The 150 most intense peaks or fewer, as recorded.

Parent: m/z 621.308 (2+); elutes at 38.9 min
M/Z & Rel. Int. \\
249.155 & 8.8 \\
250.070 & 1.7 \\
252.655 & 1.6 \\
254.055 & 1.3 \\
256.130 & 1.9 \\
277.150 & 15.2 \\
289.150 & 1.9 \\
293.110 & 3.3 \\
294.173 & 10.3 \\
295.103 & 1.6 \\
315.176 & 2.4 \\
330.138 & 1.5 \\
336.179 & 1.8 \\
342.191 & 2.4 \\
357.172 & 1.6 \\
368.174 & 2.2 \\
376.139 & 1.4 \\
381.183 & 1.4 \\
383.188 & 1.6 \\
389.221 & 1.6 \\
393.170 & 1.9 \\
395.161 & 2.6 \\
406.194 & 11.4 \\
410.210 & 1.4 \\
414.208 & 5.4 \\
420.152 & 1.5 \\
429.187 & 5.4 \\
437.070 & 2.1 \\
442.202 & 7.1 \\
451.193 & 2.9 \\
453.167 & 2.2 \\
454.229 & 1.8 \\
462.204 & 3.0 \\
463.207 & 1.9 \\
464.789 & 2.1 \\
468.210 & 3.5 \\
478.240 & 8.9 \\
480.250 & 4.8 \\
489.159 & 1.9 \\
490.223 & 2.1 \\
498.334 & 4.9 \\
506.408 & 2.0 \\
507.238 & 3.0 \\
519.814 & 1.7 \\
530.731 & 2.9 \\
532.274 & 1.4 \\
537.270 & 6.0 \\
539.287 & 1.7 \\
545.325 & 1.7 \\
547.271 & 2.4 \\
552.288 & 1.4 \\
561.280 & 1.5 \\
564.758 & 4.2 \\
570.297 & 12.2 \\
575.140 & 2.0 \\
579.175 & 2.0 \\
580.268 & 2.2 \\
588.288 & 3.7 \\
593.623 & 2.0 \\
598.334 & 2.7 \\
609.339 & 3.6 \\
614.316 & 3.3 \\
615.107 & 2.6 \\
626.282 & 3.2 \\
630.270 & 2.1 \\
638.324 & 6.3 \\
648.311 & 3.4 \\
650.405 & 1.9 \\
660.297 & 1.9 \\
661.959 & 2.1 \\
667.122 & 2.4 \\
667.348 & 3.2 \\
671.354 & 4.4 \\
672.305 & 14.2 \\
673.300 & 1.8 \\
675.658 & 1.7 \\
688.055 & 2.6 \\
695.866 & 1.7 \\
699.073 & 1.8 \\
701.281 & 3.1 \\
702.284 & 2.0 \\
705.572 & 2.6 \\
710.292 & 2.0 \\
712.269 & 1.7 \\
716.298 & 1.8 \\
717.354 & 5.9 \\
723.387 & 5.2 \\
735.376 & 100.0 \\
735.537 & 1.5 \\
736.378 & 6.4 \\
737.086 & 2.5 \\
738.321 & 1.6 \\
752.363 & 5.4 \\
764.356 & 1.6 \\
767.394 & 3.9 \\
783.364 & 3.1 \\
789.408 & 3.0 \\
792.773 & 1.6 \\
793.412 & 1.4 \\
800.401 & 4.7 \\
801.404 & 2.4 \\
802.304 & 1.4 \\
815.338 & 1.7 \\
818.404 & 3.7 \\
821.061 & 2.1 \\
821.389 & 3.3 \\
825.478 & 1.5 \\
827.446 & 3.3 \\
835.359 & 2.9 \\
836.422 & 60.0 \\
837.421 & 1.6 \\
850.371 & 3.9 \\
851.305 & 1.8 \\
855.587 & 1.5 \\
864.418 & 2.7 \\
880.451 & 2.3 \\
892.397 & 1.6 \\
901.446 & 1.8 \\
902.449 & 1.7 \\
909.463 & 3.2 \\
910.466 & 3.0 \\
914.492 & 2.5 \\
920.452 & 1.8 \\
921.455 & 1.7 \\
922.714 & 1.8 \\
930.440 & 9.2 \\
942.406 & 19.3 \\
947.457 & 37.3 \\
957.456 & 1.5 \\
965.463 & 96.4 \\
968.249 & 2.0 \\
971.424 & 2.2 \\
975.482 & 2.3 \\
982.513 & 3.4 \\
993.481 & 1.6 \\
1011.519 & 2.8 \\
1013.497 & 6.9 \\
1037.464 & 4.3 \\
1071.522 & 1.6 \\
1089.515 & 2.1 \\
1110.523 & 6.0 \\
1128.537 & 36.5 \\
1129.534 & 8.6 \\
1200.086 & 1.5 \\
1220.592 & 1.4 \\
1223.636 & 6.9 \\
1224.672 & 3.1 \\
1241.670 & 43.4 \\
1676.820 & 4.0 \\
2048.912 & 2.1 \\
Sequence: LYETPTGWKF, confident, 99%
Chemical formula: C61H84N12O16
Monoisotopic mass: 1240.6128 Da
Share of listed intensity explained: 56%
Bonds covered: 8 of 9
Source protein: Phosphoglucomutase-1 (PGM1, P36871)
Organism: Homo sapiens
Residues the ladder does not order: K9-F10
Assigned peaks: 249.155: a2; 256.130: int(PTG); 277.150: b2; 293.110: int(YE); 294.173: y2; 315.176: int(WK); 357.172: int(TPTG); 406.194: b3; 410.210: y7-NH3(2+); 429.187: int(ETPT); 442.202: int(PTGW); 480.250: y3; 507.238: b4; 537.270: y4; 564.758: y9(2+); 570.297: int(PTGWK); 638.324: y5; 717.354: y6-H2O; 735.376: y6; 736.378: y6+i; 818.404: y7-H2O; 836.422: y7; 837.421: y7+i; 930.440: b8-H2O; 947.457: y8-H2O; 965.463: y8; 1110.523: y9-H2O; 1128.537: y9; 1129.534: y9+i

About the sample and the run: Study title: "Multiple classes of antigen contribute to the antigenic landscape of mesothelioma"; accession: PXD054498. The sample comes from Homo sapiens. Recorded for this sample: material: pleural effusion cells; clinical group: epithelioid malignant pleural mesothelioma; extract: HLA class I peptides (W6/32 immunoprecipitation). No protease step here; the peptides were measured undigested. What were the spectra measured on? Bruker Daltonics timsTOF series.